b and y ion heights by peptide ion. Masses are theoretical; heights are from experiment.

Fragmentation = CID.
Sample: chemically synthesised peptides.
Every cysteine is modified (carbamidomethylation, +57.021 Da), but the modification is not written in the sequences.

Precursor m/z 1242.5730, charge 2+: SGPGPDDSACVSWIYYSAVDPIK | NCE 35
357.250 : 7 = y3
396.188 : 2 = b5
472.277 : 10 = y4
511.215 : 3 = b6
571.345 : 4 = y5
626.242 : 3 = b7
642.382 : 16 = y6
713.274 : 4 = b8
721.372 : 4 = y12++
729.414 : 30 = y7
784.311 : 4 = b9
886.440 : 4 = y15++
892.477 : 29 = y8
944.341 : 5 = b10
987.469 : 1 = y17++
1043.410 : 19 = b11
1055.541 : 100 = y9
1093.509 : 22 = y19++
1130.442 : 17 = b12
1168.625 : 53 = y10
1199.057 : 34 = y22++
1316.521 : 7 = b13
1354.704 : 49 = y11
1429.605 : 23 = b14
1441.736 : 100 = y12
1540.805 : 27 = y13
1592.669 : 13 = b15
1700.835 : 13 = y14
1755.732 : 12 = b16
1771.872 : 5 = y15
1842.764 : 9 = b17
1858.904 : 10 = y16
1913.801 : 3 = b18
1973.931 : 4 = y17

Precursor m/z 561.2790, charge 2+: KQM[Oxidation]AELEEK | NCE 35
257.161 : 5 = b2
276.155 : 48 = y2
359.184 : 8 = b6++
404.196 : 10 = b3
405.198 : 10 = y3
433.202 : 53 = y7++
488.226 : 57 = b8++
497.232 : 32 = y8++
518.282 : 40 = y4
604.276 : 19 = b5
647.325 : 11 = y5
718.362 : 25 = y6
846.403 : 100 = b7
865.397 : 34 = y7
975.445 : 34 = b8
993.456 : 58 = y8

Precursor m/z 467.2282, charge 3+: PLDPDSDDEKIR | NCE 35
175.119 : 6 = y1
208.653 : 2 = y3++
211.144 : 12 = b2
273.174 : 10 = y4++
288.203 : 7 = y2
326.171 : 29 = b3
330.687 : 12 = y5++
388.201 : 3 = y6++
416.298 : 8 = y3
423.224 : 4 = b4
431.717 : 54 = y7++
489.230 : 8 = y8++
537.757 : 96 = y9++
538.251 : 100 = b5
545.341 : 7 = y4
556.741 : 1 = b10++
595.270 : 88 = y10++
613.283 : 2 = b11++
625.283 : 2 = b6
651.812 : 41 = y11++
660.367 : 5 = y5
740.310 : 4 = b7
775.394 : 3 = y6
855.337 : 8 = b8
862.427 : 5 = y7
977.453 : 2 = y8
984.379 : 1 = b9
1074.506 : 1 = y9
1112.474 : 1 = b10
1189.533 : 1 = y10

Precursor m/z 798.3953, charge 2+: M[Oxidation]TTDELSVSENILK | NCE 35
249.090 : 7 = b2
260.197 : 6 = y2
350.138 : 1 = b3
373.281 : 18 = y3
445.253 : 4 = y8++
465.165 : 9 = b4
487.324 : 19 = y4
566.316 : 3 = y10++
594.208 : 16 = b5
616.366 : 27 = y5
674.354 : 4 = y12++
703.398 : 100 = y6
707.292 : 34 = b6
724.878 : 19 = y13++
802.467 : 7 = y7
889.499 : 91 = y8
893.392 : 17 = b8
980.424 : 10 = b9
1002.583 : 41 = y9
1109.467 : 39 = b10
1131.626 : 15 = y10
1223.510 : 13 = b11
1246.652 : 22 = y11
1336.594 : 17 = b12
1347.700 : 20 = y12
1448.748 : 4 = y13
1449.678 : 16 = b13

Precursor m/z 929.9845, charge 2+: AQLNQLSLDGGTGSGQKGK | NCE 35
313.187 : 3 = b3
332.229 : 2 = y3
410.220 : 3 = y9++
427.230 : 4 = b4
460.288 : 1 = y4
496.244 : 2 = y11++
517.309 : 5 = y5
552.786 : 1 = y12++
555.289 : 6 = b5
596.302 : 1 = y13++
604.341 : 4 = y6
661.363 : 11 = y7
668.373 : 10 = b6
716.873 : 3 = y15++
755.405 : 4 = b7
762.410 : 7 = y8
773.895 : 7 = y16++
819.432 : 9 = y9
828.421 : 1 = b17++
830.437 : 36 = y17++
856.932 : 2 = b18++
868.489 : 7 = b8
876.453 : 100 = y10
894.466 : 2 = y18++
983.516 : 20 = b9
991.480 : 33 = y11
1040.537 : 1 = b10
1097.559 : 1 = b11
1104.564 : 17 = y12
1191.596 : 58 = y13
1198.606 : 2 = b12
1255.628 : 1 = b13
1304.680 : 21 = y14
1342.660 : 1 = b14
1399.681 : 1 = b15
1432.739 : 4 = y15
1527.740 : 2 = b16
1546.782 : 4 = y16
1655.835 : 2 = b17
1659.866 : 2 = y17
1712.856 : 1 = b18

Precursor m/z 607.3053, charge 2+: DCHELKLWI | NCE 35
276.065 : 3 = b2
280.184 : 2 = y4++
318.181 : 14 = y2
328.129 : 1 = b5++
392.176 : 1 = b6++
401.247 : 1 = y6++
413.124 : 7 = b3
431.265 : 3 = y3
448.718 : 4 = b7++
469.777 : 35 = y7++
541.758 : 100 = b8++
542.166 : 42 = b4
549.792 : 53 = y8++
559.360 : 11 = y4
655.250 : 23 = b5
672.444 : 13 = y5
783.345 : 19 = b6
801.487 : 12 = y6
896.429 : 30 = b7
938.546 : 12 = y7
1082.509 : 6 = b8
1098.576 : 1 = y8

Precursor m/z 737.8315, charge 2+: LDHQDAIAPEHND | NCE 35
248.088 : 3 = y2
366.177 : 6 = b3
385.147 : 11 = y3
397.196 : 1 = b7++
432.714 : 2 = b8++
433.704 : 2 = y8++
481.241 : 1 = b9++
491.217 : 1 = y9++
494.236 : 9 = b4
514.189 : 1 = y4
555.247 : 2 = y10++
609.263 : 13 = b5
611.242 : 100 = y5
614.291 : 18 = b11++
623.776 : 53 = y11++
671.313 : 38 = b12++
680.300 : 42 = b6
681.289 : 14 = y12++
682.279 : 71 = y6
793.384 : 60 = b7
795.363 : 14 = y7
864.421 : 90 = b8
866.400 : 19 = y8
961.474 : 1 = b9
981.427 : 16 = y9
1090.516 : 9 = b10
1109.486 : 11 = y10
1227.575 : 4 = b11
1246.545 : 1 = y11

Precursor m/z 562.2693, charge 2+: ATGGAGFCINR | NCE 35
173.092 : 4 = b2
175.119 : 6 = y1
230.114 : 1 = b3
287.135 : 7 = b4
289.162 : 24 = y2
355.176 : 2 = y5++
358.172 : 22 = b5
383.687 : 3 = y6++
402.246 : 18 = y3
415.194 : 5 = b6
419.205 : 6 = y7++
447.716 : 8 = y8++
476.227 : 79 = y9++
526.751 : 19 = y10++
562.262 : 1 = b7
562.277 : 1 = y4
709.345 : 30 = y5
722.293 : 7 = b8
766.366 : 100 = y6
835.377 : 7 = b9
837.404 : 16 = y7
894.425 : 11 = y8
949.420 : 6 = b10
951.447 : 31 = y9

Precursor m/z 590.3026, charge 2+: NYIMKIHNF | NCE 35
166.086 : 1 = y1
278.114 : 16 = b2
280.129 : 6 = y2
382.212 : 3 = b6++
391.198 : 31 = b3
395.207 : 9 = y6++
417.188 : 13 = y3
450.742 : 15 = b7++
451.749 : 25 = y7++
507.763 : 100 = b8++
522.238 : 6 = b4
530.272 : 8 = y4
533.281 : 10 = y8++
650.333 : 3 = b5
658.367 : 12 = y5
763.417 : 10 = b6
789.408 : 45 = y6
900.476 : 17 = b7
902.492 : 42 = y7
1014.519 : 3 = b8
1065.555 : 2 = y8

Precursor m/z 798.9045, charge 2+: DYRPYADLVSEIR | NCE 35
279.098 : 1 = b2
288.203 : 4 = y2
383.680 : 1 = b6++
416.232 : 1 = y7++
417.246 : 1 = y3
435.199 : 2 = b3
441.193 : 1 = b7++
497.735 : 1 = b8++
504.278 : 1 = y4
532.251 : 1 = b4
533.282 : 1 = y9++
547.269 : 1 = b9++
581.809 : 1 = y10++
590.785 : 1 = b10++
603.346 : 1 = y5
655.307 : 1 = b11++
659.859 : 1 = y11++
695.315 : 1 = b5
716.430 : 11 = y6
741.391 : 100 = y12++
766.352 : 5 = b6
831.457 : 1 = y7
881.379 : 7 = b7
902.494 : 1 = y8
994.463 : 1 = b8
1065.557 : 1 = y9
1093.531 : 1 = b9
1162.610 : 11 = y10
1180.563 : 1 = b10
1309.606 : 5 = b11
1318.711 : 1 = y11
1422.690 : 1 = b12

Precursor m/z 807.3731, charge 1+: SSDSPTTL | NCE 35
233.150 : 2 = y2
290.098 : 1 = b3
334.197 : 6 = y3
377.130 : 4 = b4
431.250 : 100 = y4
474.183 : 6 = b5
518.282 : 16 = y5
575.231 : 20 = b6
633.309 : 6 = y6
676.278 : 81 = b7
720.341 : 1 = y7

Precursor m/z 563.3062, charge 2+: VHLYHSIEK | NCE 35
237.135 : 41 = b2
238.639 : 4 = y4++
257.145 : 1 = b4++
276.155 : 13 = y2
307.169 : 1 = y5++
350.219 : 25 = b3
369.190 : 2 = b6++
389.239 : 14 = y3
425.732 : 4 = b7++
476.271 : 22 = y4
490.253 : 26 = b8++
513.772 : 53 = y8++
613.330 : 15 = y5
650.341 : 8 = b5
737.373 : 5 = b6
776.394 : 47 = y6
850.457 : 23 = b7
889.478 : 100 = y7
979.500 : 50 = b8

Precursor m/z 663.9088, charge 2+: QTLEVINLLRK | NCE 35
230.114 : 14 = b2
303.214 : 24 = y2
343.198 : 7 = b3
378.758 : 2 = y6++
416.298 : 22 = y3
428.292 : 13 = y7++
472.240 : 17 = b4
492.814 : 6 = y8++
529.382 : 28 = y4
549.356 : 37 = y9++
571.309 : 17 = b5
590.856 : 91 = b10++
599.880 : 21 = y10++
643.425 : 76 = y5
684.393 : 6 = b6
756.509 : 100 = y6
798.436 : 7 = b7
855.577 : 77 = y7
911.520 : 8 = b8
984.620 : 57 = y8
1024.604 : 6 = b9
1097.704 : 40 = y9
1180.705 : 32 = b10
1198.752 : 12 = y10